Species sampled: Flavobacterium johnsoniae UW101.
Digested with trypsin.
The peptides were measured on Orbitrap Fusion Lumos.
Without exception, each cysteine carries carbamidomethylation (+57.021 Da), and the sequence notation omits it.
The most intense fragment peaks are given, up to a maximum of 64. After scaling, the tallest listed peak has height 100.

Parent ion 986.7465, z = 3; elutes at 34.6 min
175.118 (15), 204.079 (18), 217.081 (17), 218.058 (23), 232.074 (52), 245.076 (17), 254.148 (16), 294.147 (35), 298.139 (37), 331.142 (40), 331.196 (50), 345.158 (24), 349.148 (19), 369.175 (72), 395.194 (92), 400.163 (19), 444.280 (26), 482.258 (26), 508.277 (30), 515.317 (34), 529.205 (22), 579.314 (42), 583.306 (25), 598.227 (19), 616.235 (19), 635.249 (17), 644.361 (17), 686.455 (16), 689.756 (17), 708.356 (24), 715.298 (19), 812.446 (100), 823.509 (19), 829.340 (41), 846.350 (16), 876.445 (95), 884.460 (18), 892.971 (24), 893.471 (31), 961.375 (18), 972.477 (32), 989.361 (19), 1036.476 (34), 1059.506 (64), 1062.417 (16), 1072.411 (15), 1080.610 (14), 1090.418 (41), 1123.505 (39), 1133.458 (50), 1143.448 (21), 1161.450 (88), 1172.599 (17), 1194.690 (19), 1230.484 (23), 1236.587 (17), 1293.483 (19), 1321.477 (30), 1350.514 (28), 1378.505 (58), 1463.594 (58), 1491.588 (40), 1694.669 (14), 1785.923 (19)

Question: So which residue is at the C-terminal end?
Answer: Lysine, K.

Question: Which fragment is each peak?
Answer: 294.147 [y2+], 395.194 [y3+], 508.277 [y4+], 579.314 [y5+], 708.356 [y6+], 876.445 [y8+], 1036.476 [y9+], 1123.505 [y10+], 1236.587 [y11+], 245.076 [b2+], 715.298 [b6+], 829.340 [b7+], 989.361 [b8+], 1090.418 [b9+], 1161.450 [b10+], 1321.477 [b11+], 1378.505 [b12+], 689.756 [b12++], 1491.588 [b13+], 331.196 [y3-CH4SO+], 444.280 [y4-CH4SO+], 515.317 [y5-CH4SO+], 644.361 [y6-CH4SO+], 812.446 [y8-CH4SO+], 972.477 [y9-CH4SO+], 1059.506 [y10-CH4SO+], 1172.599 [y11-CH4SO+], 349.148 [b6-H2O++], 1072.411 [b9-H2O+], 1143.448 [b10-H2O+], 217.081 [a2+], 961.375 [a8+], 1062.417 [a9+], 1133.458 [a10+], 1293.483 [a11+], 1350.514 [a12+], 1463.594 [a13+], 204.079 [int(AC-CO)], 218.058 [int(CG)], 232.074 [int(AC)], 298.139 [int(PAE)], 331.142 [int(CGL)], 345.158 [int(LCA)], 369.175 [int(PAEA)], 482.258 [int(PAEAI)], 583.306 [int(PAEAIT)]

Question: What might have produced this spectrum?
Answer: DEQGRENCTACGLCALSCPAEAITM[+15.9949]K
Probability: 99%
Next best: none

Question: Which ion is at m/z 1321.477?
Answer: m/z 1321.477, ion b11+, the first 11 residues (DEQGRENCTAC), charge 1+.

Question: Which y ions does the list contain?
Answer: y2, y3, y4, y5, y6, y8, y9, y10 and y11.

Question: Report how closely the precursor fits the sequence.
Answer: The deviation from the calculated m/z of 986.7555 is -9.1 ppm.

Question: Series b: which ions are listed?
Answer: b2, b6, b7, b8, b9, b10, b11, b12 and b13.